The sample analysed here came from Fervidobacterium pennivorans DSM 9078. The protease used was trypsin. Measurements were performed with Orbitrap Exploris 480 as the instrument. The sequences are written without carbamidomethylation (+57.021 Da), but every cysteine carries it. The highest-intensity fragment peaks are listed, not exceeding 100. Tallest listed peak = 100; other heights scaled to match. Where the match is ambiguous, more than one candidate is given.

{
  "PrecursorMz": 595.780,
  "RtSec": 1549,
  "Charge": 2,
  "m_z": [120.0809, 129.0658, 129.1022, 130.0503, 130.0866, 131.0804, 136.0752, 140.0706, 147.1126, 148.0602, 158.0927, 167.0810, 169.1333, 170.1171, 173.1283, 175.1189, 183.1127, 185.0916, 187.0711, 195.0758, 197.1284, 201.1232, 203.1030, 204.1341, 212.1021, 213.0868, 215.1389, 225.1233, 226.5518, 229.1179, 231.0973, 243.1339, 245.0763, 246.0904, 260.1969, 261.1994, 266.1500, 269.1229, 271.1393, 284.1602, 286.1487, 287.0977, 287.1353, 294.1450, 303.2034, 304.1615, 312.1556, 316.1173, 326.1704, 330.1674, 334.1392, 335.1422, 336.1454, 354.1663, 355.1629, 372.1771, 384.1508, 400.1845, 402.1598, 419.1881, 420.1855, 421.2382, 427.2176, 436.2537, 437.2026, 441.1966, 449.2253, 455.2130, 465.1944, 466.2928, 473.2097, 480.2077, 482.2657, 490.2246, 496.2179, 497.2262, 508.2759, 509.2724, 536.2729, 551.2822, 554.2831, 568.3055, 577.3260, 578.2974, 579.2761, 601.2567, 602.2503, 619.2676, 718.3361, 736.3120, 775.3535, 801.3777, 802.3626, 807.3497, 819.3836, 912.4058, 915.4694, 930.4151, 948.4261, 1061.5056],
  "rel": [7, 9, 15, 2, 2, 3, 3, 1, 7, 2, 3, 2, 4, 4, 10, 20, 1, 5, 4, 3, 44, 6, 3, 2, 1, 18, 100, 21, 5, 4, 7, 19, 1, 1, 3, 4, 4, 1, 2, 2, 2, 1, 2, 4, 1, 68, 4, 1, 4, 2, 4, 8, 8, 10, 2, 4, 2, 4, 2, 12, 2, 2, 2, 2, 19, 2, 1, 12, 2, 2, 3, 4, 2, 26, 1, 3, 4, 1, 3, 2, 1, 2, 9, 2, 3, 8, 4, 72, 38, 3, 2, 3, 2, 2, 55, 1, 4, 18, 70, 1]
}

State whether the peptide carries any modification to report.
No reportable modification.

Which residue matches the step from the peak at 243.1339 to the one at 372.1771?
The interval measures 129.0432 and matches glutamate (E), residue mass 129.0426.

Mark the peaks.
158.0927 [y1-NH3], 173.1283 [internal TV-CO], 175.1189 [y1], 183.1127 [internal TV-H2O], 187.0711 [internal AD], 201.1232 [internal TV], 203.1030 [internal ET-CO], 213.0868 [internal ET-H2O], 215.1389 [a2], 225.1233 [b2-H2O], 229.1179 [internal VE], 231.0973 [internal ET], 243.1339 [b2], 245.0763 [internal DE], 286.1487 [y2-H2O], 287.1353 [y2-NH3], 304.1615 [y2], 312.1556 [internal ETV-H2O], 330.1674 [internal ETV], 354.1663 [b3-H2O], 372.1771 [b3], 402.1598 [y3-NH3], 419.1881 [y3], 455.2130 [b4-H2O], 490.2246 [y4], 554.2831 [b5-H2O], 601.2567 [y5-H2O], 619.2676 [y5], 718.3361 [y6], 801.3777 [y7-H2O], 802.3626 [y7-NH3], 819.3836 [y7], 930.4151 [y8-H2O], 948.4261 [y8], 1061.5056 [y9]

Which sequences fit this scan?
EIETVEADER (confident, 99%)

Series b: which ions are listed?
b2 and b3.